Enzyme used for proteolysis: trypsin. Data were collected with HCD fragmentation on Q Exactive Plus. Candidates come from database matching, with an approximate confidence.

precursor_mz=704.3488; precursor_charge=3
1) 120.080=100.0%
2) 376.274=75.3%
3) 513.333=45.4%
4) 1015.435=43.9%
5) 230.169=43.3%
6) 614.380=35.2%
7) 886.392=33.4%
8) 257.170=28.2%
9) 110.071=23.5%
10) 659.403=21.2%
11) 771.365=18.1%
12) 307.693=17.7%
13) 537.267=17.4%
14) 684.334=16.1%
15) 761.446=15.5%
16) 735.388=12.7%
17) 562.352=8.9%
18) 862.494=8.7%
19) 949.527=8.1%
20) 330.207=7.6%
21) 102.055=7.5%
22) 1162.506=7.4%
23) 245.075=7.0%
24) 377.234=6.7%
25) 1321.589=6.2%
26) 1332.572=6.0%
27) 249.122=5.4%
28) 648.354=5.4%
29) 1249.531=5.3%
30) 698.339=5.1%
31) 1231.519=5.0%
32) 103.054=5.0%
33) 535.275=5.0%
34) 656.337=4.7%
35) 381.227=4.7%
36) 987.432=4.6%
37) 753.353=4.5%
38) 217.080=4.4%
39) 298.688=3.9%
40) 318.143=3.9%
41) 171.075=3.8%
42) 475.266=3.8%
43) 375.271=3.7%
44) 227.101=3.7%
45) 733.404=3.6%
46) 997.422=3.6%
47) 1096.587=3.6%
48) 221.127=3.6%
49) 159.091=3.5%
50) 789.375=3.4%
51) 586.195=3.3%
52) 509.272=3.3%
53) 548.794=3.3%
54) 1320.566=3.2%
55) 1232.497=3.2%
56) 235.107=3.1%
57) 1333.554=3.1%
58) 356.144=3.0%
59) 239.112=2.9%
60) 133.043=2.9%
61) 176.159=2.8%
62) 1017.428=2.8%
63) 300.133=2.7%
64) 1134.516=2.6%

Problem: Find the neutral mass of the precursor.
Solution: 2110.025 Da. Working: subtract the proton mass 1.00728 from the m/z, then multiply by 3.

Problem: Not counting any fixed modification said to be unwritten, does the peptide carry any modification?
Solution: Yes, it has a TMT 6/10/11-plex tag on the N-terminus, carbamidomethylation on C2, deamidation on N5 and a TMT 6/10/11-plex tag on K13.

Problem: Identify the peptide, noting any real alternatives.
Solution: [+229.1629]-FC[+57.0215]FSN[+0.9840]EFSTFTHK[+229.1629]
How sure: 99%
Could also be: none found

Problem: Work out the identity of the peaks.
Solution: {"imm. E": 102.055, "imm. H": 110.071, "imm. F": 120.080, "imm. C(cam)": 133.043, "N[+0.9840]E-CO internal": 217.080, "TF-CO internal": 221.127, "cleaved tag": 230.169, "FS internal": 235.107, "TH internal": 239.112, "N[+0.9840]E internal": 245.075, "TF internal": 249.122, "y2++": 257.170, "y3-H2O++": 298.688, "y3++": 307.693, "y1+": 376.274, "b1+": 377.234, "y4++": 381.227, "y6++": 475.266, "a2+": 509.272, "y2+": 513.333, "b2+": 537.267, "y3+": 614.380, "a3+": 656.337, "b3+": 684.334, "precursor-H2O+++": 698.339, "b4-H2O+": 753.353, "y4+": 761.446, "b4+": 771.365, "y5+": 862.494, "b5+": 886.392, "y6+": 949.527, "b6-H2O+": 997.422, "b6+": 1015.435, "y7+": 1096.587, "b7+": 1162.506, "b8-H2O+": 1231.519, "b8-NH3+": 1232.497, "b8+": 1249.531, "b9-H2O+": 1332.572, "b9-NH3+": 1333.554}

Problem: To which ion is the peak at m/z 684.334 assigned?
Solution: Ion: b3+. m/z: 684.334. Corresponds to the first 3 residues (FCF), charge 1+.